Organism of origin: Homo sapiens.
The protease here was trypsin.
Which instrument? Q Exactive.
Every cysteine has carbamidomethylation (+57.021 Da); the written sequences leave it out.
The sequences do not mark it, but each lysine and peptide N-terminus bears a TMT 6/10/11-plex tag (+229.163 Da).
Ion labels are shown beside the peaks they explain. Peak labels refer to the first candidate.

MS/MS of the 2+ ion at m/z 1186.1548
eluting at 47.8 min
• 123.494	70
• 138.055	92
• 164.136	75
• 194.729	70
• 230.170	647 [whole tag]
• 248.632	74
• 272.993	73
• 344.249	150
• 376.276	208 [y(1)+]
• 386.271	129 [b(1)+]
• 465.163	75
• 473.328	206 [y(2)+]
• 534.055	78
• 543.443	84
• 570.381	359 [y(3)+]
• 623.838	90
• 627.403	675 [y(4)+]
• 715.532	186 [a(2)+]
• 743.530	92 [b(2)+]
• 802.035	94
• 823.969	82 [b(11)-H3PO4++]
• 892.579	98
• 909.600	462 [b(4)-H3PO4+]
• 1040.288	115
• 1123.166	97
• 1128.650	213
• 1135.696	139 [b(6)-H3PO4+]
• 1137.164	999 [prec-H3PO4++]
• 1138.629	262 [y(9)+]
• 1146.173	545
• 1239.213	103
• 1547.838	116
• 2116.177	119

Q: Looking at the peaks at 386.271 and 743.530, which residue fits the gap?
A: The spacing of 357.259 matches lysine (K) with a TMT 6/10/11-plex tag, whose residue mass is 357.258.

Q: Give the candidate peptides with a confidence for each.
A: RKPS[Phospho]PEPEGEVGPPK (firm, 99%)

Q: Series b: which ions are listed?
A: b1 and b2.

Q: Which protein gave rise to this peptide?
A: Interferon regulatory factor 2-binding protein 2 (IRF2BP2, Q7Z5L9), residues 357 to 371.